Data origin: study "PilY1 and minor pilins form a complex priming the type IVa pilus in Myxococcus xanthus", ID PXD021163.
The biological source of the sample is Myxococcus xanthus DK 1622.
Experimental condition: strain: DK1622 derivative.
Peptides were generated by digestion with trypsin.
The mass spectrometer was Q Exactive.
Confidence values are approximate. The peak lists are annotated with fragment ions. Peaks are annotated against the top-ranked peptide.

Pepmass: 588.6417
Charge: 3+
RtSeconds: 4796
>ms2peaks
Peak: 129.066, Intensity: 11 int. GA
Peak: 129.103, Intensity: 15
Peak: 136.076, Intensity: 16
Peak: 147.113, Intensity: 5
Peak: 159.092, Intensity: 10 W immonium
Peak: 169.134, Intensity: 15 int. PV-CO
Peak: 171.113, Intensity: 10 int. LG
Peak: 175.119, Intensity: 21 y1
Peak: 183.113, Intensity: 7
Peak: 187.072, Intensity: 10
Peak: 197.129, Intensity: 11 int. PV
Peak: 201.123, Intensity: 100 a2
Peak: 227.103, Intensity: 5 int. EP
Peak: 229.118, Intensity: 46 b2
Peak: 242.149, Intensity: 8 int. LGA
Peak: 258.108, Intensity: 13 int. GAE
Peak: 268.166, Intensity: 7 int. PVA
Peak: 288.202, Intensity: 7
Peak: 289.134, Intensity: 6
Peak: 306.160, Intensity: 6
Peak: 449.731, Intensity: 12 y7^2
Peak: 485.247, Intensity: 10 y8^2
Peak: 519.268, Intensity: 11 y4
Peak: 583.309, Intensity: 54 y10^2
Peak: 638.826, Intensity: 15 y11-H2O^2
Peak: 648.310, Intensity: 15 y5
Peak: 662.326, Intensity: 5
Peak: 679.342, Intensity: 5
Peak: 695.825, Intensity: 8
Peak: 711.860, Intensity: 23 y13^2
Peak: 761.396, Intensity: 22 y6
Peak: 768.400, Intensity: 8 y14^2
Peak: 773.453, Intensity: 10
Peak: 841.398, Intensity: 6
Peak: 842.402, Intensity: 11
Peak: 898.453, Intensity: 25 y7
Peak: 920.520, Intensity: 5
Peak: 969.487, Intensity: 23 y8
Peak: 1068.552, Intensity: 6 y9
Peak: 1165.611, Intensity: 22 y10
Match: DLLGAEPVAHLESAWR
Confidence: high, 99%
Competing matches: nothing close
Formula: C79H122N22O24 | Share of listed intensity explained: 80% | From protein: TssC1 N-terminal domain-containing protein (MXAN_0113, Q1DG27) | Residues: 222-237 | Protein's organism: Myxococcus xanthus | Measured neutral mass: 1762.903 Da | Residues the ladder does not order: D1-L2, G4-E6, S13-W15